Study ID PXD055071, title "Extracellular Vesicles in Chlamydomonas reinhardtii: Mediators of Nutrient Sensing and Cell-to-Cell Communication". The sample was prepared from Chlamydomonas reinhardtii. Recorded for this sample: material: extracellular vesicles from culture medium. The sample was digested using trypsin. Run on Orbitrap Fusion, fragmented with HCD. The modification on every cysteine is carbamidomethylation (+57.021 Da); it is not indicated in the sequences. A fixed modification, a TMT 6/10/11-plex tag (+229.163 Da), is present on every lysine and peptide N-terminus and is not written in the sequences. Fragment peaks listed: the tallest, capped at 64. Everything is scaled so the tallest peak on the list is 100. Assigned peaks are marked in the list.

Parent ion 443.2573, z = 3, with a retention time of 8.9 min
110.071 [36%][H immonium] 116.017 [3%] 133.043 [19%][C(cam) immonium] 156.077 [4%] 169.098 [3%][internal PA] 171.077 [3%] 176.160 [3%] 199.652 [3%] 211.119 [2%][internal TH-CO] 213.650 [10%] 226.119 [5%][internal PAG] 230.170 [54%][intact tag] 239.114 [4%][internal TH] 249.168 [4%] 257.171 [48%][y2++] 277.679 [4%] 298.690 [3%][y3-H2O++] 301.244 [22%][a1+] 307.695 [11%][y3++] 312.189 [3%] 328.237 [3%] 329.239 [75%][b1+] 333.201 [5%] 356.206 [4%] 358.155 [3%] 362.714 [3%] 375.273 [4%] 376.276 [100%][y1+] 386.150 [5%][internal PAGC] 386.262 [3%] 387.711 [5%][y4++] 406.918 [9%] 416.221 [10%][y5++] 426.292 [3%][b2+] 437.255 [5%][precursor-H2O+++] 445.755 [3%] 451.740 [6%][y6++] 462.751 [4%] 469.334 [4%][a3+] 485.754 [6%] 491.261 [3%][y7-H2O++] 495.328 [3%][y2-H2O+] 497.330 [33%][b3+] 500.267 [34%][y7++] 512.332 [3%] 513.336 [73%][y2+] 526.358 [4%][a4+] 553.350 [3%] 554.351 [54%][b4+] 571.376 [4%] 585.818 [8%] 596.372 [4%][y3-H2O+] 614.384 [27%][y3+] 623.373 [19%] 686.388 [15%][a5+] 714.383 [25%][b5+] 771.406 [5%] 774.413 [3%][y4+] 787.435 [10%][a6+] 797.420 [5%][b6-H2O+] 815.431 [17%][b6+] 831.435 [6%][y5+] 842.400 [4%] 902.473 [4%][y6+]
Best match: VPAGCTHK
Est. probability: 99%
Formula: C52[13C]8H100N14[15N]2O15S | Calculated monoisotopic mass: 1326.7484 Da | Precursor mass error: +1.3 ppm | Intensity explained: 85% | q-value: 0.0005 | Neutral mass: 1326.750 Da | Order not fixed by the main ion series: none